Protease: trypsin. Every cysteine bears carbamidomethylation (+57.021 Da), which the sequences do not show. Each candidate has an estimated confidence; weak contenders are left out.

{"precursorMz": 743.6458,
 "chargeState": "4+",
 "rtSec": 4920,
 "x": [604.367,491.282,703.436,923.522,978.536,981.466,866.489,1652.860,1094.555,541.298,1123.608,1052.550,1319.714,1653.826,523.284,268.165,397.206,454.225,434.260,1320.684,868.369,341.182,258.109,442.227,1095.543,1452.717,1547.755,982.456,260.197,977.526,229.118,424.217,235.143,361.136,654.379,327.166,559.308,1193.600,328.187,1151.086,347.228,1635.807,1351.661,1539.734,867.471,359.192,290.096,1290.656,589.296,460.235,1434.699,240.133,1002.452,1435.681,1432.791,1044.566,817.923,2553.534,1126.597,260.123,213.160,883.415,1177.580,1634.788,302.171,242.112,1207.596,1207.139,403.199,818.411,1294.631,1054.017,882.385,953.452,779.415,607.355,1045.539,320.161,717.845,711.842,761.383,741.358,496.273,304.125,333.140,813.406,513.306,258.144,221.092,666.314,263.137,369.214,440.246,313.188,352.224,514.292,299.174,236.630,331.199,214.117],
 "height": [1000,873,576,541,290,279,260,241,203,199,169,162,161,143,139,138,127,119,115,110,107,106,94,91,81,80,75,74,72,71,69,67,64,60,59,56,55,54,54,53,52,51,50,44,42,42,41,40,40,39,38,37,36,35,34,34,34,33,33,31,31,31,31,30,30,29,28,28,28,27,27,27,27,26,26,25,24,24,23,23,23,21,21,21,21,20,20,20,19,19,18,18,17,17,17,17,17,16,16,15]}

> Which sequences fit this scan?
SLTGTVIDSGDGVTHVIPVAEGYVIGSSIK, 0.99

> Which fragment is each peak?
[(213.160, "internal VI"), (221.092, "internal GY"), (229.118, "internal ID"), (235.143, "internal YV-CO"), (240.133, "internal GTV-H2O"), (242.112, "internal TGT-H2O"), (258.109, "internal AEG"), (258.144, "internal GTV"), (260.123, "internal TGT"), (260.197, "y2"), (263.137, "internal YV"), (268.165, "internal PVA"), (302.171, "b3"), (320.161, "internal GYV"), (328.187, "internal VID"), (331.199, "a4"), (341.182, "b4-H2O"), (347.228, "y3"), (352.224, "y7²⁺"), (359.192, "b4"), (397.206, "internal PVAE"), (434.260, "y4"), (442.227, "b5-H2O"), (460.235, "b5"), (491.282, "y5"), (541.298, "b6-H2O"), (559.308, "b6"), (604.367, "y6"), (654.379, "b7-H2O"), (703.436, "y7"), (711.842, "b15-H2O²⁺"), (761.383, "b16-H2O²⁺"), (817.923, "b17-H2O²⁺"), (866.489, "y8"), (923.522, "y9"), (1052.550, "y10"), (1123.608, "y11"), (1207.139, "y24²⁺"), (1319.714, "y13"), (1432.791, "y14"), (1652.860, "b17")]